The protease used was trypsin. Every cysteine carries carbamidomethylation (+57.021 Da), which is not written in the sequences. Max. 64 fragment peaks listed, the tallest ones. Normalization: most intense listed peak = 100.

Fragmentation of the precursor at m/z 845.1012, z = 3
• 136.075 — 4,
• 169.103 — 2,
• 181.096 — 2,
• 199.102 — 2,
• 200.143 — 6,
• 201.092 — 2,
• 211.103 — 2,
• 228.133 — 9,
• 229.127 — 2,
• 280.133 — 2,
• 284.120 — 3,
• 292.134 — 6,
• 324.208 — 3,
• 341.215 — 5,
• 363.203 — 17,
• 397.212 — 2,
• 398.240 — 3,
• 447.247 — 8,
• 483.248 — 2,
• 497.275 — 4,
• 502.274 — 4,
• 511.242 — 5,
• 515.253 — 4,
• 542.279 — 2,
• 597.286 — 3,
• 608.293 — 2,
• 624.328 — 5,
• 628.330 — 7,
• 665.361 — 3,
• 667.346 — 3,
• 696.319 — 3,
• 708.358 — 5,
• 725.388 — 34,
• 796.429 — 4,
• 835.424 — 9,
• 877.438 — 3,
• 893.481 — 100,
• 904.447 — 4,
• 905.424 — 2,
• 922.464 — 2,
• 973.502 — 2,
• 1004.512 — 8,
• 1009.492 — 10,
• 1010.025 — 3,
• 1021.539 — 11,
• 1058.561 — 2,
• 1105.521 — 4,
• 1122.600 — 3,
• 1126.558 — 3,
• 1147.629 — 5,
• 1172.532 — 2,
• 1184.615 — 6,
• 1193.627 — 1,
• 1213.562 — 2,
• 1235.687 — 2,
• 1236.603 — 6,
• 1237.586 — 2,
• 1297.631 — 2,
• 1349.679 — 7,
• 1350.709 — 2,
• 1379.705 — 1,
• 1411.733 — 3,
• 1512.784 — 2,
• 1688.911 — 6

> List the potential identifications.
- NLLSSPNPEGINIYQPAPPTGPTR (near certain)

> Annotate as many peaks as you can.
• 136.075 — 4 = imm Y,
• 169.103 — 2 = unassigned,
• 181.096 — 2 = unassigned,
• 199.102 — 2 = unassigned,
• 200.143 — 6 = a2,
• 201.092 — 2 = unassigned,
• 211.103 — 2 = b2-NH3,
• 228.133 — 9 = b2,
• 229.127 — 2 = unassigned,
• 280.133 — 2 = unassigned,
• 284.120 — 3 = int(PEG),
• 292.134 — 6 = unassigned,
• 324.208 — 3 = unassigned,
• 341.215 — 5 = b3,
• 363.203 — 17 = y7^2,
• 397.212 — 2 = int(PEGI),
• 398.240 — 3 = int(GINI),
• 447.247 — 8 = y9^2,
• 483.248 — 2 = unassigned,
• 497.275 — 4 = b5-H2O,
• 502.274 — 4 = y10-H2O^2,
• 511.242 — 5 = int(PEGIN),
• 515.253 — 4 = unassigned,
• 542.279 — 2 = unassigned,
• 597.286 — 3 = unassigned,
• 608.293 — 2 = int(PNPEGI),
• 624.328 — 5 = int(PEGINI),
• 628.330 — 7 = y6,
• 665.361 — 3 = unassigned,
• 667.346 — 3 = unassigned,
• 696.319 — 3 = unassigned,
• 708.358 — 5 = b7-H2O,
• 725.388 — 34 = y7,
• 796.429 — 4 = y8,
• 835.424 — 9 = unassigned,
• 877.438 — 3 = unassigned,
• 893.481 — 100 = y9,
• 904.447 — 4 = y17^2,
• 905.424 — 2 = unassigned,
• 922.464 — 2 = unassigned,
• 973.502 — 2 = unassigned,
• 1004.512 — 8 = y10-NH3,
• 1009.492 — 10 = b10,
• 1010.025 — 3 = y19^2,
• 1021.539 — 11 = y10,
• 1058.561 — 2 = unassigned,
• 1105.521 — 4 = b11-NH3,
• 1122.600 — 3 = b11,
• 1126.558 — 3 = unassigned,
• 1147.629 — 5 = unassigned,
• 1172.532 — 2 = unassigned,
• 1184.615 — 6 = y11,
• 1193.627 — 1 = unassigned,
• 1213.562 — 2 = unassigned,
• 1235.687 — 2 = unassigned,
• 1236.603 — 6 = b12,
• 1237.586 — 2 = b12 isotope,
• 1297.631 — 2 = unassigned,
• 1349.679 — 7 = b13,
• 1350.709 — 2 = unassigned,
• 1379.705 — 1 = unassigned,
• 1411.733 — 3 = y13,
• 1512.784 — 2 = b14,
• 1688.911 — 6 = unassigned

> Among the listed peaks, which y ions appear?
y6, y7, y8, y9, y10, y11, y13, y17 and y19.

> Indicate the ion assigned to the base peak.
m/z 893.481 represents y9, namely the last 9 residues (PAPPTGPTR), charge 1+.

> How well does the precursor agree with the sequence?
Expected m/z 845.1064; deviation -6.1 ppm.

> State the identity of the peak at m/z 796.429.
The ion at m/z 796.429 is y8, corresponding to the last 8 residues (APPTGPTR), charge 1+.